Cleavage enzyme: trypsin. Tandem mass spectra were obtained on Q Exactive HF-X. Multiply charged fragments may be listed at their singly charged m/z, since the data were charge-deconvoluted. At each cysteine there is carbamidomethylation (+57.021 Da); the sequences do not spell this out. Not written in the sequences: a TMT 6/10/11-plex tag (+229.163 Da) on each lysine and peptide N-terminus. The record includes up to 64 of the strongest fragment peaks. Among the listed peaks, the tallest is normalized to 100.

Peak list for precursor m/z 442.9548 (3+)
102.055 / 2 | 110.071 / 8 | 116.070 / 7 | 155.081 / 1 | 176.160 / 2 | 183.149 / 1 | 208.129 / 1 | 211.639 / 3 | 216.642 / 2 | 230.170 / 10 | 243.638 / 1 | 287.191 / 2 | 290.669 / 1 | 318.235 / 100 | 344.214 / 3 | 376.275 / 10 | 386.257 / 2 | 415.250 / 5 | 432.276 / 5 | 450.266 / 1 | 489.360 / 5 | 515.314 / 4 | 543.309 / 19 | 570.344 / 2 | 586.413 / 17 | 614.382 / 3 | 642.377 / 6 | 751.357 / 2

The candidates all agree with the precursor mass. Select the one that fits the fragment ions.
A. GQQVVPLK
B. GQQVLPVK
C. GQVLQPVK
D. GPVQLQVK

Option A, GQQVVPLK.

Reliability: firm
Assignments:
ion	m/z
b3	543.309
y3	586.413
y1	376.275
cleaved tag	230.170
b4	642.377
b2	415.250
y2	489.360
a3	515.314
a4	614.382
b1	287.191